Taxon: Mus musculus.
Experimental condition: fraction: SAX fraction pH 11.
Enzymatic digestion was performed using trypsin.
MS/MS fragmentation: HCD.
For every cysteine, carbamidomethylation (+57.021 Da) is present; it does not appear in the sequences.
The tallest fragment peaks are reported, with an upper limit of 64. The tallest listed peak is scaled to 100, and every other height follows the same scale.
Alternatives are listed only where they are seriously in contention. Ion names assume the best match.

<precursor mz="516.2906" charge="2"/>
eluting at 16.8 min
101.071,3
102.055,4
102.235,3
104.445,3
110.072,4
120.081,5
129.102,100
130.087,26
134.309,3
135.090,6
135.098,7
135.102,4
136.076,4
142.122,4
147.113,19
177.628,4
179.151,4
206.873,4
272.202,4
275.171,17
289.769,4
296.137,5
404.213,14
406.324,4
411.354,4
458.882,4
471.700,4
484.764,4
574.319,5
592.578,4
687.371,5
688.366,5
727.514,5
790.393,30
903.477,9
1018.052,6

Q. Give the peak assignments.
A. 102.055 immonium E | 129.102 y1-H2O | 130.087 y1-NH3 | 147.113 y1 | 275.171 y3 | 404.213 y4 | 574.319 y6 | 790.393 y8 | 903.477 y9

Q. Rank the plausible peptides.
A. KLSEGLEGAK
ID confidence: very strong

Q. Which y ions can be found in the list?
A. y1, y3, y4, y6, y8 and y9.

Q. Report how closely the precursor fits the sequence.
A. Computed m/z 516.2902, giving +0.7 ppm error.

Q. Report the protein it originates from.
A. Nondiscriminating glutamyl-tRNA synthetase EARS2, mitochondrial (Ears2, Q9CXJ1), residues 471 to 480.